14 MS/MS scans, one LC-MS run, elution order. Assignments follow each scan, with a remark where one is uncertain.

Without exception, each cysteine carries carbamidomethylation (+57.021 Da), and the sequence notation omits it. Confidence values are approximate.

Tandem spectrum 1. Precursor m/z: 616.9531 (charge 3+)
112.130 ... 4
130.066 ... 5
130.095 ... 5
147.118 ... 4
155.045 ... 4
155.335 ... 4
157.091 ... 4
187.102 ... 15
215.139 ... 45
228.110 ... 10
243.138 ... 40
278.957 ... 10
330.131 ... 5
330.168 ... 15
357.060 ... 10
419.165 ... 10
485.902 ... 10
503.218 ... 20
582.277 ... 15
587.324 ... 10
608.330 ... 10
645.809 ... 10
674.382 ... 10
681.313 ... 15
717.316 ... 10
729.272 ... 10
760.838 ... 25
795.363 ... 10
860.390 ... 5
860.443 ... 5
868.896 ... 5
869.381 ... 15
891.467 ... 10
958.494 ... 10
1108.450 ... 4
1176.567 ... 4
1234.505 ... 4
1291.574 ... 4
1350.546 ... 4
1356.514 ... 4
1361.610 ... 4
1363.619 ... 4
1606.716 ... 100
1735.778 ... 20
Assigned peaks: {"y14+": 1361.610, "y14++": 681.313, "y17+": 1606.716, "y18+": 1735.778, "b2+": 243.138, "b3+": 330.168, "y17-NH3++": 795.363, "a2+": 215.139}
Possible identities:
  LESSAADSGDDKEGTPAAK | 0.60
  something else | 0.40

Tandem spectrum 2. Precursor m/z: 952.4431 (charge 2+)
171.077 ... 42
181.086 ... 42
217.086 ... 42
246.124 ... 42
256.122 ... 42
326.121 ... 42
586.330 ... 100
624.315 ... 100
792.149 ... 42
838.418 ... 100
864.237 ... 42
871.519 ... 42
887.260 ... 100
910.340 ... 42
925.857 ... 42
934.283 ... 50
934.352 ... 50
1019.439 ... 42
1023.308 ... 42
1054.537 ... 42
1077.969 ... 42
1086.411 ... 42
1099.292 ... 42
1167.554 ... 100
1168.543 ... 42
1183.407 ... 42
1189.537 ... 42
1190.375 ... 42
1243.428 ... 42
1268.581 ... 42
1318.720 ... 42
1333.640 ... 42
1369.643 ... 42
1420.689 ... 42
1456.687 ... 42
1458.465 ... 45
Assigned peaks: {"y8+": 838.418, "y11+": 1167.554, "y13+": 1369.643, "y14+": 1456.687, "b13+": 1268.581}
Possible identities:
  SSATTSTTNTNTTSESVSK | 0.90
Error: +3.3 ppm
Share of listed intensity explained: 18%
Cleavages seen: 5 of 18
Order not fixed by the main ion series: S1-T5, N9-N11, S14-K19

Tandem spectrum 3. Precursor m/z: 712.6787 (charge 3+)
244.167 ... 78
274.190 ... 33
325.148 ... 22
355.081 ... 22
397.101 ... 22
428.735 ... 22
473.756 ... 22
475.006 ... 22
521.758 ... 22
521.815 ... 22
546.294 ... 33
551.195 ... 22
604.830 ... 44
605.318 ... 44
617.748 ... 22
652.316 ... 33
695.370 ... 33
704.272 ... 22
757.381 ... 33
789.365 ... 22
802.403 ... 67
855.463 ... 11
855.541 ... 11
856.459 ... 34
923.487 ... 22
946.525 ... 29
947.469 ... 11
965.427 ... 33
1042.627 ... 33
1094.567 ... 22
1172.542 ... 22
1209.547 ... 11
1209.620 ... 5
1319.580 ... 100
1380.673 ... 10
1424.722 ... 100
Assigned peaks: {"y2+": 244.167, "y5+": 546.294, "y7+": 802.403, "y10+": 1209.547, "b7+": 757.381, "b8+": 856.459, "b8++": 428.735, "b10++": 521.758, "y8-H2O+": 947.469}
Possible identities:
  TNEKGQVVADEYQQTSNPK | 0.90
Error: +0.6 ppm
Share of listed intensity explained: 28%
Cleavages seen: 7 of 18
Order not fixed by the main ion series: T1-V7, E11-Y12, T15-N17, P18-K19

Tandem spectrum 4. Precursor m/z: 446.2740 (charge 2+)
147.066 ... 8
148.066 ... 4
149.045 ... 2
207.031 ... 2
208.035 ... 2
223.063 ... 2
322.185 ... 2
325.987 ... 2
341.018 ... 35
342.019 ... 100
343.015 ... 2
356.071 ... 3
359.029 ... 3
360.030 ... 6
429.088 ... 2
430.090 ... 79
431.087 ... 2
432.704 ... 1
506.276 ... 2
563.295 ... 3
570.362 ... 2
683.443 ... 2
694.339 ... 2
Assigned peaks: {"y5+": 570.362, "y6+": 683.443, "b3+": 322.185}
Possible identities:
  AHLPNIVK | 0.90
Error: -0.4 ppm
Share of listed intensity explained: 2%
Cleavages seen: 2 of 7
Order not fixed by the main ion series: A1-H2, P4-K8

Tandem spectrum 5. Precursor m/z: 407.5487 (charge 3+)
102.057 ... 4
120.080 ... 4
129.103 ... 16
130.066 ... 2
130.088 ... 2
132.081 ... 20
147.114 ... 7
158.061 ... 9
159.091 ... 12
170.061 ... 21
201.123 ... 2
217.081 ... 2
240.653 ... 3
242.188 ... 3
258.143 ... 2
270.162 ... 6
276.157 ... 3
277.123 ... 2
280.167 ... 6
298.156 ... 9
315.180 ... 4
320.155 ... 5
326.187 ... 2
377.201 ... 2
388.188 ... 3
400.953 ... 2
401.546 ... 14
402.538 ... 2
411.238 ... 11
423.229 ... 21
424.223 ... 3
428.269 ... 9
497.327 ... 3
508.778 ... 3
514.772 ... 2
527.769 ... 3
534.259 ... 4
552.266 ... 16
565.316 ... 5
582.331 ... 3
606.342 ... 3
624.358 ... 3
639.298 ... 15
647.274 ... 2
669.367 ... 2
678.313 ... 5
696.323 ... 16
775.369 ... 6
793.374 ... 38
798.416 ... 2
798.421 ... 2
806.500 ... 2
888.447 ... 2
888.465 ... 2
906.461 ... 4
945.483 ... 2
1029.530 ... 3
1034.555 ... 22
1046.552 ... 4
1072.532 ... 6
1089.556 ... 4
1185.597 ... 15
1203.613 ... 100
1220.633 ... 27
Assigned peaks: {"y1+": 147.114, "y2+": 276.157, "y3+": 423.229, "y4+": 552.266, "y5+": 639.298, "y5++": 320.155, "y6+": 696.323, "y7+": 793.374, "y8+": 906.461, "y9+": 1034.555, "b2+": 315.180, "b3+": 428.269, "b5+": 582.331, "b6+": 669.367, "b7+": 798.416, "b8+": 945.483, "y1-H2O+": 129.103, "y1-NH3+": 130.088, "y2-H2O+": 258.143, "y2-NH3++": 130.066, "y4-H2O+": 534.259, "y6-H2O+": 678.313, "y7-H2O+": 775.369, "y7-H2O++": 388.188, "y8-H2O+": 888.447, "y9-H2O++": 508.778, "b2-NH3+": 298.156, "b3-NH3+": 411.238, "b5-NH3+": 565.316, "b6-H2O++": 326.187, "precursor-H2O+++": 401.546, "precursor+": 1220.633, "internal SE": 217.081, "internal KL": 242.188, "immonium E": 102.057, "immonium F": 120.080, "immonium W": 159.091}
Possible identities:
  WKLPGSEFEK | 0.99
Error: +0.4 ppm
Share of listed intensity explained: 57%
Cleavages seen: 9 of 9
Order not fixed by the main ion series: none

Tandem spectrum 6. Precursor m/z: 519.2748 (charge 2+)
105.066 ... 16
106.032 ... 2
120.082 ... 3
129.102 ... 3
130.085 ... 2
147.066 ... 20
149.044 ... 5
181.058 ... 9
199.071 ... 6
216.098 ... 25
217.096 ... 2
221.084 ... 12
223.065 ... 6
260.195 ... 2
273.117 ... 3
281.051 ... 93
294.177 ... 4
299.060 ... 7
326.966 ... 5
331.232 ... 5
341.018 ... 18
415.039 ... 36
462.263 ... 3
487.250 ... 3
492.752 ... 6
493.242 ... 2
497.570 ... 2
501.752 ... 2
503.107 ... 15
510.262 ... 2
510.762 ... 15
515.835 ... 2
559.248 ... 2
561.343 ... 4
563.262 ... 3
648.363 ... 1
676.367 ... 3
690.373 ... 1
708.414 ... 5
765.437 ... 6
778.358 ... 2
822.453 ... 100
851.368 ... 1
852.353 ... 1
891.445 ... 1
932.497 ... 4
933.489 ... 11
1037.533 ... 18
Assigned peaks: {"y2+": 260.195, "y3+": 331.232, "y5+": 561.343, "y6+": 708.414, "y7+": 765.437, "y8+": 822.453, "b2+": 216.098, "b3+": 273.117, "b8+": 778.358, "b9+": 891.445, "y1-H2O+": 129.102, "y1-NH3+": 130.085, "y9-NH3+": 933.489, "b2-NH3+": 199.071, "b6-NH3+": 559.248, "precursor-H2O++": 510.262, "precursor-NH3++": 510.762, "immonium F": 120.082}
Possible identities:
  SQGGFVMALK | 0.99
Error: -2.4 ppm
Share of listed intensity explained: 39%
Cleavages seen: 7 of 9
Order not fixed by the main ion series: S1-Q2, V6-M7

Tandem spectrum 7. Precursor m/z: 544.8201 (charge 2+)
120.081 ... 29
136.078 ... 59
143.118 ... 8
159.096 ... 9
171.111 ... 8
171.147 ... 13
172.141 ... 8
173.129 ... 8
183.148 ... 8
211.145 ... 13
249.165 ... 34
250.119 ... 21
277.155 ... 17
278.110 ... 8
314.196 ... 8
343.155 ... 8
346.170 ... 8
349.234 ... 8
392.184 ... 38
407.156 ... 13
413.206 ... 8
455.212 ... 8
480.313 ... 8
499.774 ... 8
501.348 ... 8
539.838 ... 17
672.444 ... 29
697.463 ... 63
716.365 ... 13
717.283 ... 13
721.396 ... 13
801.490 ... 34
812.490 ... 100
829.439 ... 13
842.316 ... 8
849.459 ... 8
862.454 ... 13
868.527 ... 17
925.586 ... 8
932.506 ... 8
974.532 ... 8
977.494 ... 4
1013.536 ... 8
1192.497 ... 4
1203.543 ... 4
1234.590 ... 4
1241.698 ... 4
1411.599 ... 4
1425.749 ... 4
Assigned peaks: {"y5+": 501.348, "y7+": 697.463, "y7++": 349.234, "y8+": 812.490, "y9+": 925.586, "b2+": 277.155, "b3+": 392.184, "immonium Y": 136.078}
Possible identities:
  YLDPVVLAAK | 0.90
Error: -1.9 ppm
Share of listed intensity explained: 39%
Cleavages seen: 4 of 9
Order not fixed by the main ion series: P4-V5, V6-K10

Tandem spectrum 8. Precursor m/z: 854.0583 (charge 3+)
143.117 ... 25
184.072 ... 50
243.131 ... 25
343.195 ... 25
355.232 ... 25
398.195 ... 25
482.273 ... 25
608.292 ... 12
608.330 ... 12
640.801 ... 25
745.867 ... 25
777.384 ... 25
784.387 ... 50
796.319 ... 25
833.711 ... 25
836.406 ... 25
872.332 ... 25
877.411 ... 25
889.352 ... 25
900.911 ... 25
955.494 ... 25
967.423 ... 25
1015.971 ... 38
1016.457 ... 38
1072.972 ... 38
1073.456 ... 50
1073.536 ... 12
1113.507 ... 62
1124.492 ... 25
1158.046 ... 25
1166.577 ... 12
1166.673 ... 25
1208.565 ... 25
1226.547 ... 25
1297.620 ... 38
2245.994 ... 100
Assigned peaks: {"y9+": 1113.507, "y11+": 1297.620, "y14++": 836.406, "y17++": 1015.971, "y18++": 1072.972, "y19+": 2245.994, "y21++": 1208.565, "b9+": 889.352, "y8-NH3+": 967.423, "y11-NH3++": 640.801, "b3-H2O+": 184.072, "b9-NH3+": 872.332}
Possible identities:
  GSGLTNDDEFQVALEEATNEHQR | 0.90
Error: +2.2 ppm
Share of listed intensity explained: 44%
Cleavages seen: 7 of 22
Order not fixed by the main ion series: G1-S2, G3-L4, D7-E9, F10-V12, A13-L14, E15-R23

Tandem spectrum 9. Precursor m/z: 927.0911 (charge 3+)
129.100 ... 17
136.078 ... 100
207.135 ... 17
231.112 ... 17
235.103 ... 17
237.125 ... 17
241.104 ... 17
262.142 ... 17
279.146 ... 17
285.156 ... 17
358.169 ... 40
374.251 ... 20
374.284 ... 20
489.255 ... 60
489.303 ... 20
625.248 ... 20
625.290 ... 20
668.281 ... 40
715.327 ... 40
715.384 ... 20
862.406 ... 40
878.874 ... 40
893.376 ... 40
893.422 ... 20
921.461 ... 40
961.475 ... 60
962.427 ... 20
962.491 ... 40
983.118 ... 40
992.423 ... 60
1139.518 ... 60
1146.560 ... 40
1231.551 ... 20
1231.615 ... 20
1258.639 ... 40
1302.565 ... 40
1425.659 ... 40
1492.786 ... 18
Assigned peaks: {"y6+": 715.327, "y6++": 358.169, "y7+": 862.406, "y8+": 961.475, "b8+": 893.376, "b9+": 992.423, "b10+": 1139.518, "b11+": 1302.565, "immonium Y": 136.078}
Possible identities:
  HPEEVADDVFYSDNSIVFPEAENR | 0.90
Error: +3.8 ppm
Share of listed intensity explained: 39%
Cleavages seen: 7 of 23
Order not fixed by the main ion series: H1-D8, S12-I16, P19-R24

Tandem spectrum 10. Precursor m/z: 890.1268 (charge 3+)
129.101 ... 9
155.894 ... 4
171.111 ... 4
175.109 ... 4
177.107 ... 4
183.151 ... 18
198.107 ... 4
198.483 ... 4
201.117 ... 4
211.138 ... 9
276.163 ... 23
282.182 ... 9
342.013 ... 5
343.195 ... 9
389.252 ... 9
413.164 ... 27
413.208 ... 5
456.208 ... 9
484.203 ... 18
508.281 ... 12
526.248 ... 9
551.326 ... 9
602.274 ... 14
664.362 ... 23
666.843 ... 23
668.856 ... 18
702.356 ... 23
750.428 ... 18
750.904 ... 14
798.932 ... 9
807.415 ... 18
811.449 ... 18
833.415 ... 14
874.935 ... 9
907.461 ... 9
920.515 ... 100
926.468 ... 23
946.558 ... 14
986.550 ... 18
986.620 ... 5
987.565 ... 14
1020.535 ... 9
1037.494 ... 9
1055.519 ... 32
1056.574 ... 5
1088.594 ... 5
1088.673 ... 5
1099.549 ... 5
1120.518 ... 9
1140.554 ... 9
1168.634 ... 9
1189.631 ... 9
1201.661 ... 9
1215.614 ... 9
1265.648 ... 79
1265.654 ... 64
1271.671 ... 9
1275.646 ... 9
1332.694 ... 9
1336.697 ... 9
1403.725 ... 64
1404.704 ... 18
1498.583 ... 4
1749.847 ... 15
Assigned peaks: {"y2+": 276.163, "y3+": 389.252, "y6+": 811.449, "y7+": 926.468, "y8+": 1055.519, "y10+": 1265.654, "y11+": 1336.697, "y11++": 668.856, "y15++": 874.935, "b4+": 508.281, "b6+": 750.428, "b8+": 920.515, "b10+": 1088.594, "b12+": 1332.694, "b12++": 666.843, "b13+": 1403.725, "b13++": 702.356, "b15++": 807.415, "b20++": 1140.554, "y8-H2O+": 1037.494, "b15-NH3++": 798.932, "internal LG": 171.111, "internal IPA": 282.182, "internal PAED": 413.164, "internal PAEDA": 484.203}
Possible identities:
  KLEHELGIPAEDAPIEDFQFLTR | 0.99
Error: +1.5 ppm
Share of listed intensity explained: 57%
Cleavages seen: 11 of 22
Order not fixed by the main ion series: K1-H4, E5-L6, G7-I8, P9-A10, E11-D12, P14-I15, F18-F20, T22-R23

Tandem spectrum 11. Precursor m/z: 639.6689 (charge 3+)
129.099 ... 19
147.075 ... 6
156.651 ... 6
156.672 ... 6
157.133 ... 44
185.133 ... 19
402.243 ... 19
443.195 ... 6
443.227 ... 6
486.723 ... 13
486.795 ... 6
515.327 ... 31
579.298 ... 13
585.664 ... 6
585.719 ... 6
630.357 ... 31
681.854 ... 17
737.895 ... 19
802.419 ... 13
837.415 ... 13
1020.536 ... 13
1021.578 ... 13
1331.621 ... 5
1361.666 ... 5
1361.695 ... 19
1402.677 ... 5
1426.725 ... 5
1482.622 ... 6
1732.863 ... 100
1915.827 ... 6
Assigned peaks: {"y3+": 402.243, "y4+": 515.327, "y5+": 630.357, "y8+": 1020.536, "y9++": 579.298, "y11+": 1361.695, "y12++": 737.895, "y13++": 802.419, "y14+": 1732.863, "b12+": 1402.677, "a2+": 157.133}
Possible identities:
  ALEELGFHNYLDIINR | 0.99
Error: +2.9 ppm
Share of listed intensity explained: 64%
Cleavages seen: 9 of 15
Order not fixed by the main ion series: A1-L2, G6-F7, N9-L11, I14-R16

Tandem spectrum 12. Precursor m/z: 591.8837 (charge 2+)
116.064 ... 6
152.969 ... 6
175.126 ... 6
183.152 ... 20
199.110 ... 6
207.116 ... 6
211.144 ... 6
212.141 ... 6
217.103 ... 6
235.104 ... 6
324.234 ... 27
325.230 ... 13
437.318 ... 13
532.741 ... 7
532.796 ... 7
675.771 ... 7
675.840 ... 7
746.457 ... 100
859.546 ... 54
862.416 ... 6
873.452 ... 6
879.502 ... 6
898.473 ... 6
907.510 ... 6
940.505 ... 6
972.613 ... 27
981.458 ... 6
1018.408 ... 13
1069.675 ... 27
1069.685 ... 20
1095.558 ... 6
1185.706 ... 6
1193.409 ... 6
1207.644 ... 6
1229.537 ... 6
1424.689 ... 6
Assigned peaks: {"y6+": 746.457, "y7+": 859.546, "y8+": 972.613, "y9+": 1069.675, "b2+": 211.144, "b3+": 324.234, "b4+": 437.318, "a2+": 183.152}
Possible identities:
  IPILPVVLYR | 0.90
Error: -0.6 ppm
Share of listed intensity explained: 58%
Cleavages seen: 4 of 9
Order not fixed by the main ion series: P5-R10

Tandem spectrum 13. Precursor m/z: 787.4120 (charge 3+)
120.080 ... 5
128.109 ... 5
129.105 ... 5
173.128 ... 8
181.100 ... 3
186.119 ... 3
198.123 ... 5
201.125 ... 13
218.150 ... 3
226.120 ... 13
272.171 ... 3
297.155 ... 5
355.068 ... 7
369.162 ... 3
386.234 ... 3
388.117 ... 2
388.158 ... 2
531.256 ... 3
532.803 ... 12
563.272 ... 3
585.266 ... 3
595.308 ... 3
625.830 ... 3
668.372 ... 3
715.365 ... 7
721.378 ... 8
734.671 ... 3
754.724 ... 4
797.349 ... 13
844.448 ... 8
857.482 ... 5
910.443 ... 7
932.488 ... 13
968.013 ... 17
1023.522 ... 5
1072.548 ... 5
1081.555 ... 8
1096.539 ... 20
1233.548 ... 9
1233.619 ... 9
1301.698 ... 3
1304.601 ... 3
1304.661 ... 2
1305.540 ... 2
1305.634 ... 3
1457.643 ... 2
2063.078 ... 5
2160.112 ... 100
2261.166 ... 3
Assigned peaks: {"y2+": 218.150, "y5+": 563.272, "y7+": 797.349, "y8+": 910.443, "y9+": 1096.539, "y11+": 1304.601, "y16++": 932.488, "y17++": 968.013, "y18+": 2063.078, "y19+": 2160.112, "y20+": 2261.166, "b2+": 201.125, "y18-NH3++": 1023.522, "a2+": 173.128, "internal PQ-CO": 198.123, "internal PQ": 226.120, "internal PQA": 297.155, "internal PQASF": 531.256, "immonium F": 120.080}
Possible identities:
  VTPQASFVLLAHWLYANACAK | 0.99
Error: -0.2 ppm
Share of listed intensity explained: 64%
Cleavages seen: 11 of 20
Order not fixed by the main ion series: S6-L10, A11-H12, Y15-A16, N17-C19, A20-K21

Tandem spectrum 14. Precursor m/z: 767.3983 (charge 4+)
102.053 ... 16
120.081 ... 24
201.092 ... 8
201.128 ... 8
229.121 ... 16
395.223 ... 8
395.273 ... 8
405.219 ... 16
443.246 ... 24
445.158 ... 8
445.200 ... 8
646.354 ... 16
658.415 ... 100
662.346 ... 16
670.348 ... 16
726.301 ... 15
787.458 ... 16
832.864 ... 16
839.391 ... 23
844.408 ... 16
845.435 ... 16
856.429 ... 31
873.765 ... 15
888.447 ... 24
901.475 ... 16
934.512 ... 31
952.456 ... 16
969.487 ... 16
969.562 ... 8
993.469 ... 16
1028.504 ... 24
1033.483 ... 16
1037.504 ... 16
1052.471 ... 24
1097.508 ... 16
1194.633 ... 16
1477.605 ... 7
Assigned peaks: {"y6+": 658.415, "y7+": 787.458, "y8+": 934.512, "y17+++": 662.346, "b9+": 856.429, "b10+": 969.487, "b17++": 901.475, "b8-NH3+": 726.301, "b9-NH3+": 839.391, "b10-NH3+": 952.456, "immonium F": 120.081}
Possible identities:
  LANDSNAGLLLGELKEYAMEFEPTLVTK | 0.90
Error: +0.3 ppm
Share of listed intensity explained: 45%
Cleavages seen: 7 of 27
Order not fixed by the main ion series: L1-L9, G12-Y17, A18-E20, P23-K28

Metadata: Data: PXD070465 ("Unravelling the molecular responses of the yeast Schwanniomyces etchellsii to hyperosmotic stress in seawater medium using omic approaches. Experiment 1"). The sample: organism: Schwanniomyces etchellsii; strain: CECT 11406; material: yeast cells. For digestion, trypsin was used. Data were collected on TripleTOF 6600+.